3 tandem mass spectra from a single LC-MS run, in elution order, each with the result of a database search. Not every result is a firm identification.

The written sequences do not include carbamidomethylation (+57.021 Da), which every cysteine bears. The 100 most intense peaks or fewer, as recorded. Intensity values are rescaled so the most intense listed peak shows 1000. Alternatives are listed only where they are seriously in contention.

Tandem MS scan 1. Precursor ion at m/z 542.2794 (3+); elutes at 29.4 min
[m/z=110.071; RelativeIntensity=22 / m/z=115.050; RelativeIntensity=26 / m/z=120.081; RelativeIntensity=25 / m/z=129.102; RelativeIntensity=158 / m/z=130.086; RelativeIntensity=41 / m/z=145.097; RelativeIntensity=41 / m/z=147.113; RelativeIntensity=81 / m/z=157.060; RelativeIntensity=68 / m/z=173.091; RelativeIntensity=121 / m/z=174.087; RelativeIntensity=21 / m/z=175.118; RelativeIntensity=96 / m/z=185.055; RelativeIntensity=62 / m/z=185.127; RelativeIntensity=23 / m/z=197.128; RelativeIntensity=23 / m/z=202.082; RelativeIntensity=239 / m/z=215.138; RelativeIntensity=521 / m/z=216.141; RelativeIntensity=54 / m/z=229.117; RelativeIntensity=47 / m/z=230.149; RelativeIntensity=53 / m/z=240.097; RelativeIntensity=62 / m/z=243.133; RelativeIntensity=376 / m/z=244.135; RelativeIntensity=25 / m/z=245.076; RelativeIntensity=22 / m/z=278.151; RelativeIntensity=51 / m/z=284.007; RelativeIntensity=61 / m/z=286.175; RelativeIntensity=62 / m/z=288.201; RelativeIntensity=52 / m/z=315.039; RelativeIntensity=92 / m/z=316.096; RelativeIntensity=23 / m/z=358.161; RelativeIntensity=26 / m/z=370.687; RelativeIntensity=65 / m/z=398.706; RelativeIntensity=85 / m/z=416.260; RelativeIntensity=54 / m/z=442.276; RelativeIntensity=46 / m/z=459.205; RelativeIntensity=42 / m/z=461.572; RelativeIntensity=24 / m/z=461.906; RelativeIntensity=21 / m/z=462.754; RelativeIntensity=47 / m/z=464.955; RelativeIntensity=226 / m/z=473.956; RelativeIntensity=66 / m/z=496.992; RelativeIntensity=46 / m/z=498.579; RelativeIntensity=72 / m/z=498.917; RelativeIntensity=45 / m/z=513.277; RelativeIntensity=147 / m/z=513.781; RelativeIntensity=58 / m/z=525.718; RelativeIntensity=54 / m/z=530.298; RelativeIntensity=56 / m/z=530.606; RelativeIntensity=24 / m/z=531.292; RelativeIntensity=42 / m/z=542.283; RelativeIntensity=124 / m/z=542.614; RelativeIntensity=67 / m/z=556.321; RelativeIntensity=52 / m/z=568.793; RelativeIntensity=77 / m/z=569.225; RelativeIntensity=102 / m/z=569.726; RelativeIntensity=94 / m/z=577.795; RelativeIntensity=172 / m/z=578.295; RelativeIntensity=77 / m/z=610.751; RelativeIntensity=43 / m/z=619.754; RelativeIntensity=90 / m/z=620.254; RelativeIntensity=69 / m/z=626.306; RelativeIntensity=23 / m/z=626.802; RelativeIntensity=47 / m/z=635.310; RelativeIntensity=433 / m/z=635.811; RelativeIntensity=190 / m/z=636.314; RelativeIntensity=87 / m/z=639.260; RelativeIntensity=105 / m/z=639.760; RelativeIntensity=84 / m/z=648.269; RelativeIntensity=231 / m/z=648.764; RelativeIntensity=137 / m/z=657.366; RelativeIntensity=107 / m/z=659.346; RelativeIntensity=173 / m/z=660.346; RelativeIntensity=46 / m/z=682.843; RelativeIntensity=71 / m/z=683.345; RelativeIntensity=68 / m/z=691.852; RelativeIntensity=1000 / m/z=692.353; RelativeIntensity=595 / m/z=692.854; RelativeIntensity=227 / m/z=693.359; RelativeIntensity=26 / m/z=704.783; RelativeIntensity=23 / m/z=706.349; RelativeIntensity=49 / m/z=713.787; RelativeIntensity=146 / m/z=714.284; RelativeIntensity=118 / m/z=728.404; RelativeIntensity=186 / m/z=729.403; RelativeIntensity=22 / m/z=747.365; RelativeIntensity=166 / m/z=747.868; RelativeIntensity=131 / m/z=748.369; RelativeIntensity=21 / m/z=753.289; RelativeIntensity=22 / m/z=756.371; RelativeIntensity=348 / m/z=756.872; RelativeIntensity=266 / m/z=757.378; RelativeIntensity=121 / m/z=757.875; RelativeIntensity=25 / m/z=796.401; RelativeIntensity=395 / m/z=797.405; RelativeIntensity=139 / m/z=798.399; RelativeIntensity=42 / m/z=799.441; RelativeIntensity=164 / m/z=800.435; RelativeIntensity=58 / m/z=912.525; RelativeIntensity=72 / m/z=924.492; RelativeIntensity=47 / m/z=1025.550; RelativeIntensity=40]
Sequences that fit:
1) LELDETKHQ[+0.9840]NQLR: 55%
2) LELDETKHQN[+0.9840]QLR: 40%
Localization is not certain.
Identified fragments, taking the likeliest candidate:
m/z 175.118: y1
m/z 288.201: y2
m/z 416.260: y3
m/z 530.298: y4
m/z 659.346: y5
m/z 796.401: y6
m/z 398.706: y6++
m/z 924.492: y7
m/z 462.754: y7++
m/z 1025.550: y8
m/z 513.277: y8++
m/z 577.795: y9++
m/z 635.310: y10++
m/z 691.852: y11++
m/z 461.572: y11+++
m/z 756.371: y12++
m/z 243.133: b2
m/z 568.793: y9-H2O++
m/z 626.306: y10-H2O++
m/z 626.802: y10-NH3++
m/z 682.843: y11-H2O++
m/z 747.365: y12-H2O++
m/z 215.138: a2
m/z 542.283: p+++
m/z 229.117: LD internal
m/z 230.149: TK internal
m/z 245.076: DE internal
m/z 358.161: ELD internal
m/z 459.205: LDET internal
m/z 110.071: immonium H
m/z 216.141: a2 M+1
m/z 244.135: b2 M+1
m/z 461.906: y11+++ M+1
m/z 513.781: y8++ M+1
m/z 542.614: p+++ M+1
m/z 578.295: y9++ M+1
m/z 635.811: y10++ M+1
m/z 636.314: y10++ M+2
m/z 660.346: y5 M+1
m/z 683.345: y11-H2O++ M+1
m/z 692.353: y11++ M+1
m/z 692.854: y11++ M+2
m/z 693.359: y11++ M+3
m/z 747.868: y12-H2O++ M+1
m/z 748.369: y12-H2O++ M+2
m/z 756.872: y12++ M+1
m/z 757.378: y12++ M+2
m/z 757.875: y12++ M+3
m/z 797.405: y6 M+1
Further peaks fit a co-eluting peptide: TALAATNPAVR, charge 2, m/z 542.81; its peaks: b2 173.091, b3 286.175, y4 442.276, y5 556.321, y6 657.366, y7 728.404, y8 799.441, y9 912.525

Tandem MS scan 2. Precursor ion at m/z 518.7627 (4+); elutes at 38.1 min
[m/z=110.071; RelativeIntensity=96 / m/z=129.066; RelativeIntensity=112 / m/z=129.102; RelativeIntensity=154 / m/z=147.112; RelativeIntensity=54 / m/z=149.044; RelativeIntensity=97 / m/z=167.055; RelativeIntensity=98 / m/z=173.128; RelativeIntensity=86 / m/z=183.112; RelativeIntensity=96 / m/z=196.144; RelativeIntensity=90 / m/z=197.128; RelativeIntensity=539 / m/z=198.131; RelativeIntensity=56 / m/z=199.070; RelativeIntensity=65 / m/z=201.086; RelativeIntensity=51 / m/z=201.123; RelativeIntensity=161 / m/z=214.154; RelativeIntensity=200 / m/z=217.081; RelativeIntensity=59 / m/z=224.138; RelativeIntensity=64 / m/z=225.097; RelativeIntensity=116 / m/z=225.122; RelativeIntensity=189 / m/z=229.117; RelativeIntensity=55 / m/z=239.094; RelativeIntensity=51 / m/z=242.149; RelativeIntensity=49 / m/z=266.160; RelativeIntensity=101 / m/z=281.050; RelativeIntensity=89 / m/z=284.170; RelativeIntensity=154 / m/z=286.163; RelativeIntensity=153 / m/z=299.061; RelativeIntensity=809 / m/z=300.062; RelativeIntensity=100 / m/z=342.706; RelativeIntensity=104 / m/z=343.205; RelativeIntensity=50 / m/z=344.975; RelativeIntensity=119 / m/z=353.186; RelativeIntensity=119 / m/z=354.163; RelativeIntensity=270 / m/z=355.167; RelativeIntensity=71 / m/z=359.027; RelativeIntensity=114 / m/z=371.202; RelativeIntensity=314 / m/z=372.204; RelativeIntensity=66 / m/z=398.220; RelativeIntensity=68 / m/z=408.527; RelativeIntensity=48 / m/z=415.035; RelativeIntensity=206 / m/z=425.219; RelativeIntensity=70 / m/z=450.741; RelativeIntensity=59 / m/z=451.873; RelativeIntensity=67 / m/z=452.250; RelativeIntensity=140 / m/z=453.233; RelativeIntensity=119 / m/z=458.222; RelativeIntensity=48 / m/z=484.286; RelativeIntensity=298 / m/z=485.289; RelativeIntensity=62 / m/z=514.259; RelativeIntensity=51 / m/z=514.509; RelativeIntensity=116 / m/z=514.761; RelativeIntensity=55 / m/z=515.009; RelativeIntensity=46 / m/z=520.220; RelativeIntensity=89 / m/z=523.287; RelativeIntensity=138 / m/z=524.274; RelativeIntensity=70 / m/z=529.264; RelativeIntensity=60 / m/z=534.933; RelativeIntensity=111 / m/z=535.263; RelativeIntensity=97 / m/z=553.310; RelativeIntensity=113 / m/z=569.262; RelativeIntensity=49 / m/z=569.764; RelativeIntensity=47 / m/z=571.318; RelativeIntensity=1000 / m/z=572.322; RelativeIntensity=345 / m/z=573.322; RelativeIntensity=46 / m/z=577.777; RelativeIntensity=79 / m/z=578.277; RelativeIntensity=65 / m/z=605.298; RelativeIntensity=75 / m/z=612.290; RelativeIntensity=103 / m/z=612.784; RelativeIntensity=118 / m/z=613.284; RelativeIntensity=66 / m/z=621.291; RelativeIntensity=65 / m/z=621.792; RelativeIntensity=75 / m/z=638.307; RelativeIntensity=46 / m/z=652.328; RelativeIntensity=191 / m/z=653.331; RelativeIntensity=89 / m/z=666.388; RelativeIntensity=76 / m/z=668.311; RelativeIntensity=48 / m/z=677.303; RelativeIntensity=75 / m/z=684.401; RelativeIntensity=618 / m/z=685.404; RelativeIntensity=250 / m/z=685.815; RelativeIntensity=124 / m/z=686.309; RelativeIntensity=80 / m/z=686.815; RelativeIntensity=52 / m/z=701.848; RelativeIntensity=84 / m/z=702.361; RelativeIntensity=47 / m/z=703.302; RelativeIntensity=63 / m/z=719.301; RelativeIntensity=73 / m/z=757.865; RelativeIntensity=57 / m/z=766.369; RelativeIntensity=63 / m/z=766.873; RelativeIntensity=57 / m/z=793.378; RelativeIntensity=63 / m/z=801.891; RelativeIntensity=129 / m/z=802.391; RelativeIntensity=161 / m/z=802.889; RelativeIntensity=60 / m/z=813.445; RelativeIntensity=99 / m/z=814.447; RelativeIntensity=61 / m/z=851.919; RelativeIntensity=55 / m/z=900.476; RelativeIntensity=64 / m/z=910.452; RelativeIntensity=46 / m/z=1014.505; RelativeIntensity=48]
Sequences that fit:
1) QIEVAEKEMNSELSLSHK: 99%
Calculated mass: 2071.0256 Da
Identified fragments:
m/z 147.112: y1
m/z 284.170: y2
m/z 371.202: y3
m/z 484.286: y4
m/z 571.318: y5
m/z 286.163: y5++
m/z 684.401: y6
m/z 342.706: y6++
m/z 813.445: y7
m/z 900.476: y8
m/z 450.741: y8++
m/z 701.848: y12++
m/z 766.369: y13++
m/z 801.891: y14++
m/z 534.933: y14+++
m/z 242.149: b2
m/z 129.102: y1-H2O
m/z 266.160: y2-H2O
m/z 553.310: y5-H2O
m/z 666.388: y6-H2O
m/z 398.220: y7-H2O++
m/z 757.865: y13-NH3++
m/z 793.378: y14-NH3++
m/z 224.138: b2-H2O
m/z 225.122: b2-NH3
m/z 354.163: b3-NH3
m/z 452.250: b4-H2O
m/z 453.233: b4-NH3
m/z 523.287: b5-H2O
m/z 524.274: b5-NH3
m/z 652.328: b6-H2O
m/z 910.452: b8-NH3
m/z 577.777: b10-H2O++
m/z 621.291: b11-H2O++
m/z 685.815: b12-H2O++
m/z 214.154: a2
m/z 514.259: p-H2O++++
m/z 514.509: p-NH3++++
m/z 173.128: LS-CO internal
m/z 183.112: LS-H2O internal
m/z 199.070: SE-H2O internal
m/z 201.086: AE internal
m/z 201.123: LS internal
m/z 217.081: SE internal
m/z 225.097: SH internal
m/z 229.117: EV internal
m/z 458.222: AEKE internal
m/z 110.071: immonium H
m/z 343.205: y6++ M+1
m/z 355.167: b3-NH3 M+1
m/z 372.204: y3 M+1
m/z 485.289: y4 M+1
m/z 514.761: p-NH3++++ M+1
m/z 515.009: p-NH3++++ M+2
m/z 535.263: y14+++ M+1
m/z 572.322: y5 M+1
m/z 573.322: y5 M+2
m/z 578.277: b10-H2O++ M+1
m/z 621.792: b11-H2O++ M+1
m/z 653.331: b6-H2O M+1
m/z 685.404: y6 M+1
m/z 766.873: y13++ M+1
m/z 802.391: y14++ M+1
m/z 802.889: y14++ M+2
m/z 814.447: y7 M+1

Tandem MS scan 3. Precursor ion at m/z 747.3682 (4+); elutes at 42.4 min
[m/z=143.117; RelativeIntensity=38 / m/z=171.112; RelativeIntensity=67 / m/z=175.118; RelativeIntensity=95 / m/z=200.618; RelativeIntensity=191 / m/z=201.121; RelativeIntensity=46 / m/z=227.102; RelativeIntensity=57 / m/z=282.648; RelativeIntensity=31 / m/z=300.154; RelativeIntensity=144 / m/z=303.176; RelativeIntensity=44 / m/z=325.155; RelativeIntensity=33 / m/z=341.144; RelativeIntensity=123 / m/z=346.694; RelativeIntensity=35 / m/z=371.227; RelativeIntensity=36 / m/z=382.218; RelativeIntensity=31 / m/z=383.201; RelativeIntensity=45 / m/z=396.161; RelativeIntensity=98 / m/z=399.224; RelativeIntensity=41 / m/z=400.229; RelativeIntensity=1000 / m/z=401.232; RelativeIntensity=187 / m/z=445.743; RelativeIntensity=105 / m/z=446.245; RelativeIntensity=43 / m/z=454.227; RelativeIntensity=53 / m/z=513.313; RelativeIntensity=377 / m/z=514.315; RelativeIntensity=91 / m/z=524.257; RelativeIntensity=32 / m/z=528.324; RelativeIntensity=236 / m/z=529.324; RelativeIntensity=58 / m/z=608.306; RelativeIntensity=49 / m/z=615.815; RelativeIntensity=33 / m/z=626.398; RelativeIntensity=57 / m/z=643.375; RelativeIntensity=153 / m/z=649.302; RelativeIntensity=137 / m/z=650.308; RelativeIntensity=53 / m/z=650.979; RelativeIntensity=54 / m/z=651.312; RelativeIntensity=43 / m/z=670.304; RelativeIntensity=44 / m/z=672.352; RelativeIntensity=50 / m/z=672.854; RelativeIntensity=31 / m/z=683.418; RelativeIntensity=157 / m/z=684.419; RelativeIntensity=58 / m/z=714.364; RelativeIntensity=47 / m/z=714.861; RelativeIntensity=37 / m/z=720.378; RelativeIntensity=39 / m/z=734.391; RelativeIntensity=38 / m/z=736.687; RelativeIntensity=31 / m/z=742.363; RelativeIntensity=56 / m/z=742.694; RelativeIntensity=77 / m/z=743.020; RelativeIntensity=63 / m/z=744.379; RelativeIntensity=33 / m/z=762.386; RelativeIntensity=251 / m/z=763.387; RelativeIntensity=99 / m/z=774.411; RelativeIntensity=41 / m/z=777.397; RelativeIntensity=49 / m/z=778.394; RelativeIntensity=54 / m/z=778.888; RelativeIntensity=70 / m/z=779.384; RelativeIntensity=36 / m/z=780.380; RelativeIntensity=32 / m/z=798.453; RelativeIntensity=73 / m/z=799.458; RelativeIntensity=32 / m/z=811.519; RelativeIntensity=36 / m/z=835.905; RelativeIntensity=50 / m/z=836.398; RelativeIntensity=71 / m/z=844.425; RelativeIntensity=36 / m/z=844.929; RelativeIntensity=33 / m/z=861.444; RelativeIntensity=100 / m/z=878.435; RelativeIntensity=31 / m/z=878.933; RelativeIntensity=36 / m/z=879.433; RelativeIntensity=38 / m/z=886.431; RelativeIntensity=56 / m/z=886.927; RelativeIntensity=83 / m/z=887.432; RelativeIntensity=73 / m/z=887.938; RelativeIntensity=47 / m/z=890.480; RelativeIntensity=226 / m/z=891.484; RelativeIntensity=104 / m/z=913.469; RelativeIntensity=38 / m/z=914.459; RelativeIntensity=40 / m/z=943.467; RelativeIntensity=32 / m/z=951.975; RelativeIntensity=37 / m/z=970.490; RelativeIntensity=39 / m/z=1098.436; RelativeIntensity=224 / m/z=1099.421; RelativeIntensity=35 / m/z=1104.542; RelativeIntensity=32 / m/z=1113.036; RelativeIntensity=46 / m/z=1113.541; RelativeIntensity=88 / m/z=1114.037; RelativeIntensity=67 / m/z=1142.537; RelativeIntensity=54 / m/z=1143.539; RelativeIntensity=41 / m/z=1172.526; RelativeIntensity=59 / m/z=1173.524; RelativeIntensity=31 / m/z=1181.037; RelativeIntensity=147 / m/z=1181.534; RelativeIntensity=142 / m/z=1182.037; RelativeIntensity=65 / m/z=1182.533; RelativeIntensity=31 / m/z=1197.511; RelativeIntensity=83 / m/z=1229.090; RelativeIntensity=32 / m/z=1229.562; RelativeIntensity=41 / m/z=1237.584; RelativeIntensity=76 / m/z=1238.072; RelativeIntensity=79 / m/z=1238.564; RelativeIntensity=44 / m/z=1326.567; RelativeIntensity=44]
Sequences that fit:
1) KHGSNPVGLPENLTNGASAGNGDDGLIPQR as its M+1 isotope: 90%
Calculated mass: 2984.4700 Da
Identified fragments:
m/z 175.118: y1
m/z 303.176: y2
m/z 400.229: y3
m/z 200.618: y3++
m/z 513.313: y4
m/z 626.398: y5
m/z 683.418: y6
m/z 798.453: y7
m/z 913.469: y8
m/z 970.490: y9
m/z 878.435: y18++
m/z 524.257: b5
m/z 720.378: b7
m/z 777.397: b8
m/z 890.480: b9
m/z 445.743: b9++
m/z 615.815: b12++
m/z 672.352: b13++
m/z 382.218: y3-H2O
m/z 383.201: y3-NH3
m/z 714.364: b14-NH3++
m/z 878.933: b18-NH3++
m/z 914.459: b19-NH3++
m/z 143.117: GL-CO internal
m/z 171.112: GL internal
m/z 227.102: PE internal
m/z 341.144: PEN internal
m/z 396.161: HGSN internal
m/z 399.224: DGLI internal
m/z 454.227: LPEN internal
m/z 201.121: y3++ M+1
m/z 401.232: y3 M+1
m/z 446.245: b9++ M+1
m/z 514.315: y4 M+1
m/z 672.854: b13++ M+1
m/z 684.419: y6 M+1
m/z 714.861: b14-NH3++ M+1
m/z 778.394: b8 M+1
m/z 799.458: y7 M+1
m/z 879.433: b18-NH3++ M+1
m/z 891.484: b9 M+1

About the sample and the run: Source species: Homo sapiens. enzyme=trypsin. How were the ions fragmented? By HCD.